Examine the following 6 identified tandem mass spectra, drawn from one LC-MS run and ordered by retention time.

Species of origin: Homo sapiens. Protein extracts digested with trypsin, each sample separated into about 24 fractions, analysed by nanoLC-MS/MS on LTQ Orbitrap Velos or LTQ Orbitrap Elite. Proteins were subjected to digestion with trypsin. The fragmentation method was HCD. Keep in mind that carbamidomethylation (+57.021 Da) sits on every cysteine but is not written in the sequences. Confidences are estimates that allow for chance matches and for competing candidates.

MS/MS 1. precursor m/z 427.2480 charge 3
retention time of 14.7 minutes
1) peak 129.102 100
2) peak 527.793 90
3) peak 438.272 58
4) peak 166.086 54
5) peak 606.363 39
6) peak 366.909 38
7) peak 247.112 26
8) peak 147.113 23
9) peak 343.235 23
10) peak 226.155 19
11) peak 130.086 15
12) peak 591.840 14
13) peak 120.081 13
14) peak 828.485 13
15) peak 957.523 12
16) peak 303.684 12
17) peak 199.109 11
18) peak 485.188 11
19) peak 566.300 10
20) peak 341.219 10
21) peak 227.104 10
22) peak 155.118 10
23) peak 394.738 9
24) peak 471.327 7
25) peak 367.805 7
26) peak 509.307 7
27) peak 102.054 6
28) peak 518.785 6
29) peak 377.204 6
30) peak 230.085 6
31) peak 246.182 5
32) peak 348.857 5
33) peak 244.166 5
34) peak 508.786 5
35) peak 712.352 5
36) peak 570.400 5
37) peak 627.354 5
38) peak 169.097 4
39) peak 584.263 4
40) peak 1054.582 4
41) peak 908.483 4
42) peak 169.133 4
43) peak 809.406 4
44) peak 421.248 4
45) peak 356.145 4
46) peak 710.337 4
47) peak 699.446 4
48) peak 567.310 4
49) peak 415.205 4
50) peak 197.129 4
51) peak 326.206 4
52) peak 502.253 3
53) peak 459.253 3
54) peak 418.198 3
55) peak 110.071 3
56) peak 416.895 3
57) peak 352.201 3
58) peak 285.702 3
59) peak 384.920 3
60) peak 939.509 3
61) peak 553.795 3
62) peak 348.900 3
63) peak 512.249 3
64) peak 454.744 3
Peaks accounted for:
147.11,y1
246.18,y2
343.24,y3
471.33,y4
570.40,y5
285.70,y5^2
699.45,y6
828.49,y7
957.52,y8
1054.58,y9
527.79,y9^2
591.84,y10^2
226.16,b2
710.34,b6
809.41,b7
567.31,b10^2
129.10,y1-H2O
130.09,y1-NH3
326.21,y3-NH3
341.22,y6-H2O^2
939.51,y8-H2O
518.79,y9-H2O^2
421.25,prec-H2O^3
356.15,internal-PEE
485.19,internal-PEEE
712.35,internal-PEEEVK
102.05,imm(E)
Putative peptide: PKPEEEVKPVK
Match probability: 0.99
Other possibilities: -

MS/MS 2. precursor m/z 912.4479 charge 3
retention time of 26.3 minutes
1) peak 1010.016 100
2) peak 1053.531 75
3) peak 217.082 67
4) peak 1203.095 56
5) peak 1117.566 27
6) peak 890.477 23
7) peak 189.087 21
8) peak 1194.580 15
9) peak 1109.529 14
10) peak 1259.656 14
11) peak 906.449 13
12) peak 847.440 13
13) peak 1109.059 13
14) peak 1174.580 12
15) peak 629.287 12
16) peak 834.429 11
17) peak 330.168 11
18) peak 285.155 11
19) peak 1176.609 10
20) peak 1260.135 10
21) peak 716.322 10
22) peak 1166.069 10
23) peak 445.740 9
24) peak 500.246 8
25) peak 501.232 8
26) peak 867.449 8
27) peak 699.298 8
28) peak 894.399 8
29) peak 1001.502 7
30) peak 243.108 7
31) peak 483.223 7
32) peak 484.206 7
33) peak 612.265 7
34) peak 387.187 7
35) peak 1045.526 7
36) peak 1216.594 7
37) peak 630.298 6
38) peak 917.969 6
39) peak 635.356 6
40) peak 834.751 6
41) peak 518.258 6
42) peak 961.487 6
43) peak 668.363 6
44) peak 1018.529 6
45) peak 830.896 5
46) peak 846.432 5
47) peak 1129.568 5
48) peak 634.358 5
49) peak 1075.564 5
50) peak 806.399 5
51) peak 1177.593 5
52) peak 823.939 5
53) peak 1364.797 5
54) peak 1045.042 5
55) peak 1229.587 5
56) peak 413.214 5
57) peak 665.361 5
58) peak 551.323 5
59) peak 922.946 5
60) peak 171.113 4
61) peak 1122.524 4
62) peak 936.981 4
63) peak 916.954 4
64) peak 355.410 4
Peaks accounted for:
551.32,y5
665.36,y6
890.48,y8
445.74,y8^2
1018.53,y9
1075.56,y10
1176.61,y11
823.94,y15^2
867.45,y16^2
917.97,y17^2
961.49,y18^2
1010.02,y19^2
1053.53,y20^2
1117.57,y21^2
1174.58,y22^2
1203.10,y23^2
1259.66,y24^2
217.08,b2
330.17,b3
387.19,b4
501.23,b5
629.29,b6
716.32,b7
922.95,b18^2
1001.50,y9-NH3
1109.06,y21-NH3^2
1166.07,y22-NH3^2
1194.58,y23-NH3^2
483.22,b5-H2O
484.21,b5-NH3
612.27,b6-NH3
699.30,b7-NH3
189.09,a2
906.45,prec-NH3^3
171.11,internal-LG
243.11,internal-NQ
285.16,internal-LGN
413.21,internal-LGNQ
Putative peptide: SELGNQSPSTSSRQVTGQPQNASFVK as its M+1 isotope
Match probability: 0.90
Other possibilities: -

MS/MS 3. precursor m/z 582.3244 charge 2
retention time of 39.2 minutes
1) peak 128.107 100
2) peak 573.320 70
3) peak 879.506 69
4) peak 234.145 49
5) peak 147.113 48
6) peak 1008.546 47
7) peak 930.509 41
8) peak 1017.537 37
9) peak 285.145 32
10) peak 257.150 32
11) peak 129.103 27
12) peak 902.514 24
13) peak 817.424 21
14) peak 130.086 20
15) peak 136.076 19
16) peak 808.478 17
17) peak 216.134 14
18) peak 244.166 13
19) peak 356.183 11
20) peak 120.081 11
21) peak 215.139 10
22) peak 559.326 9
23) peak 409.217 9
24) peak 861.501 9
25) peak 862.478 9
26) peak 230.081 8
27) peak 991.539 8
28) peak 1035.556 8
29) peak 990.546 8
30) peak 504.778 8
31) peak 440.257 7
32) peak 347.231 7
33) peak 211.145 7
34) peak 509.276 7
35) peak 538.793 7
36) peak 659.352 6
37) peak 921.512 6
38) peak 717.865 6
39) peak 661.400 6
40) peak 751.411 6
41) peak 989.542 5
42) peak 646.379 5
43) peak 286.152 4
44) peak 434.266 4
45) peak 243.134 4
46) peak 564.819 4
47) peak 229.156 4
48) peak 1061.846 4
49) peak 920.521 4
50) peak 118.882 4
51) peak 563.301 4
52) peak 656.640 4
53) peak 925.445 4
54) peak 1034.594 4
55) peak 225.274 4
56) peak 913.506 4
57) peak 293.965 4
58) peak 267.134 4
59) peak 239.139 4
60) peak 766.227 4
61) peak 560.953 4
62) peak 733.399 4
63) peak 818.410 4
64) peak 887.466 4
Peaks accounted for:
147.11,y1
234.15,y2
347.23,y3
434.27,y4
661.40,y6
808.48,y7
879.51,y8
440.26,y8^2
1008.55,y9
504.78,y9^2
285.15,b2
356.18,b3
659.35,b5
817.42,b7
409.22,b7^2
930.51,b8
1017.54,b9
509.28,b9^2
129.10,y1-H2O
130.09,y1-NH3
216.13,y2-H2O
861.50,y8-H2O
862.48,y8-NH3
990.55,y9-H2O
267.13,b2-H2O
128.11,a1
257.15,a2
902.51,a8
989.54,a9
573.32,prec-H2O^2
120.08,imm(F)
Putative peptide: (ac)-IEAFRASLSK
Match probability: 0.99
Other possibilities: -

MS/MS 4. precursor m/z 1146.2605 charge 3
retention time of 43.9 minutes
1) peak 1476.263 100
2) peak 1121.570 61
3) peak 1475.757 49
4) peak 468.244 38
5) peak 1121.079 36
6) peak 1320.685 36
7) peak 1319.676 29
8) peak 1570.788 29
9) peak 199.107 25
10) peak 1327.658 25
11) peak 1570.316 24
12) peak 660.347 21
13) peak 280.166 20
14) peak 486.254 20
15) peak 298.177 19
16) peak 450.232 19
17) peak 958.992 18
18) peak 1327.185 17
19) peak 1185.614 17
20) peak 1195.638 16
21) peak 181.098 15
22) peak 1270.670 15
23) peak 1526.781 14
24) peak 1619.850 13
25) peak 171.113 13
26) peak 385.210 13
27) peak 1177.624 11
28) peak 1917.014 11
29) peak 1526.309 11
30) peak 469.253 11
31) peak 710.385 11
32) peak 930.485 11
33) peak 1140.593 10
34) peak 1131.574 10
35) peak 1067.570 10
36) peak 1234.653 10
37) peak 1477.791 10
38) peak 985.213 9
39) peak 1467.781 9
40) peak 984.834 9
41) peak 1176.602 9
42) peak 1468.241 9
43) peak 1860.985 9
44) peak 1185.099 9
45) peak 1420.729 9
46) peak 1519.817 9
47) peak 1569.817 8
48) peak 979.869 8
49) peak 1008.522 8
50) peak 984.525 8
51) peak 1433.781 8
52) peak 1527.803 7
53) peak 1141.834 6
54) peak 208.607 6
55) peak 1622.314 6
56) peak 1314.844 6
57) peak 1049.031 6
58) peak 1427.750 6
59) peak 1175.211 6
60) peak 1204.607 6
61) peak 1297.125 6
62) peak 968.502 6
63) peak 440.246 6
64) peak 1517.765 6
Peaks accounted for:
1319.68,y13
660.35,y13^2
930.49,y18^2
958.99,y19^2
1008.52,y20^2
1121.08,y23^2
1185.10,y24^2
1234.65,y25^2
1327.19,y27^2
1475.76,y30^2
1526.31,y31^2
1569.82,y32^2
199.11,b2
298.18,b3
385.21,b4
486.25,b5
968.50,b10
1067.57,b11
1195.64,b12
1420.73,b15
1519.82,b16
1204.61,y12-H2O
1176.60,y24-NH3^2
1517.77,y31-NH3^2
181.10,b2-H2O
280.17,b3-H2O
468.24,b5-H2O
1177.62,b12-H2O
171.11,a2
1320.69,y13 iso1
1476.26,y30^2 iso1
1570.32,y32^2 iso1
Putative peptide: PTVSTPTVNAVQPGAVGPSNELPGMSGRGAQLFAK as its M+1 isotope
Match probability: 0.90
Other possibilities: -

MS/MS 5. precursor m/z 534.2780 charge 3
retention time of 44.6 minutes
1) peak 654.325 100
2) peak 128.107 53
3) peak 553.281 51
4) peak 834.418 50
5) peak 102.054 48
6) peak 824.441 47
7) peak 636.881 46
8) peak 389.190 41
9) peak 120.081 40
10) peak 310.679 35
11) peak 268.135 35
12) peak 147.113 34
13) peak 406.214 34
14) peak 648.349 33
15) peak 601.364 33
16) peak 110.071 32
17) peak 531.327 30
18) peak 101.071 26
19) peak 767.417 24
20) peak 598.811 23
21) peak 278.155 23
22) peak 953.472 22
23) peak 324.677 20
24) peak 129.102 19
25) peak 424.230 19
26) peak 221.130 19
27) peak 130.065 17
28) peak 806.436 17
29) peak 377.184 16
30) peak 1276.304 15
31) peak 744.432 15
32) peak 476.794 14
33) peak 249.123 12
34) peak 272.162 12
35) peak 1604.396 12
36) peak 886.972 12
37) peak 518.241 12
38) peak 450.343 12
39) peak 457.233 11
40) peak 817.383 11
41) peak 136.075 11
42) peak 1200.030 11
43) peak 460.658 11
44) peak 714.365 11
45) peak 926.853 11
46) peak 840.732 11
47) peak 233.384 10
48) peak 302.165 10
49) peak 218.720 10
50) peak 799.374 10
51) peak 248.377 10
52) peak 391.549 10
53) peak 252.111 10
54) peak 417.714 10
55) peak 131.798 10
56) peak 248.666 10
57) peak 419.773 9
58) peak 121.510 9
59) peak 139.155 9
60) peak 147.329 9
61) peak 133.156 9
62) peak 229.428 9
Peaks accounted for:
147.11,y1
278.16,y2
406.21,y3
553.28,y4
654.33,y5
767.42,y6
824.44,y7
953.47,y8
268.14,b4^2
648.35,b5
324.68,b5^2
834.42,b7
417.71,b7^2
129.10,y1-H2O
806.44,y7-H2O
714.37,y12-H2O^2
389.19,b3-H2O
518.24,b4-NH3
817.38,b7-NH3
128.11,a1
221.13,internal-TF-CO
249.12,internal-TF
252.11,internal-NH
272.16,internal-GLT
377.18,internal-TFQ
101.07,imm(Q)
102.05,imm(E)
110.07,imm(H)
120.08,imm(F)
Putative peptide: (ac)-LNHQLEGLTFQMK
Match probability: 0.99
Other possibilities: -

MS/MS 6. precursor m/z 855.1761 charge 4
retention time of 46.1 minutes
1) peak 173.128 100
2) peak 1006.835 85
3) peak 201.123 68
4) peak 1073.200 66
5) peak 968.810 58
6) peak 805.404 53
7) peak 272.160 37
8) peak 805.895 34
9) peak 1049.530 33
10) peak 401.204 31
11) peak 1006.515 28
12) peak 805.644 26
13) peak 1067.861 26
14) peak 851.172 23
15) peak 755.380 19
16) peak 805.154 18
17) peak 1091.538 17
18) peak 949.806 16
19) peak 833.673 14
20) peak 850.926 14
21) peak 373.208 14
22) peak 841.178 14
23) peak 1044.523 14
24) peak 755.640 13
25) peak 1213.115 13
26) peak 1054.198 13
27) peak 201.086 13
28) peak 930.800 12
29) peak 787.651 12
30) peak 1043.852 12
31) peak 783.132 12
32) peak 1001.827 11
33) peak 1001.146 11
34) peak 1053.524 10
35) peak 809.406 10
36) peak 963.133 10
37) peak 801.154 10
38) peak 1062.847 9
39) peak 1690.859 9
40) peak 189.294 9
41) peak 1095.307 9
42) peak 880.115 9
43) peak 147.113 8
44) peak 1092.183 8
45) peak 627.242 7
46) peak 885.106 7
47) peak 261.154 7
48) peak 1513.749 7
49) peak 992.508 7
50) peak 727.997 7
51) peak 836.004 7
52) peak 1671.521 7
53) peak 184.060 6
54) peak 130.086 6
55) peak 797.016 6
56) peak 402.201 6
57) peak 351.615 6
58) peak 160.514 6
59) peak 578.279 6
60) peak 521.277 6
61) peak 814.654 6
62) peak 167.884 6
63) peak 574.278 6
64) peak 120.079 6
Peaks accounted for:
147.11,y1
261.15,y2
1213.12,y19^2
885.11,y21^3
930.80,y22^3
949.81,y23^3
968.81,y24^3
1006.52,y25^3
1049.53,y26^3
1073.20,y27^3
805.15,y27^4
201.12,b2
272.16,b3
401.20,b4
130.09,y1-NH3
173.13,a2
373.21,a4
850.93,prec-NH3^4
201.09,internal-AE
120.08,imm(F)
805.40,y27^4 iso1
851.17,prec-NH3^4 iso1
Putative peptide: SLAELGGHLDQQVEEFRRRVEPYGENFNK
Match probability: 0.90
Other possibilities: -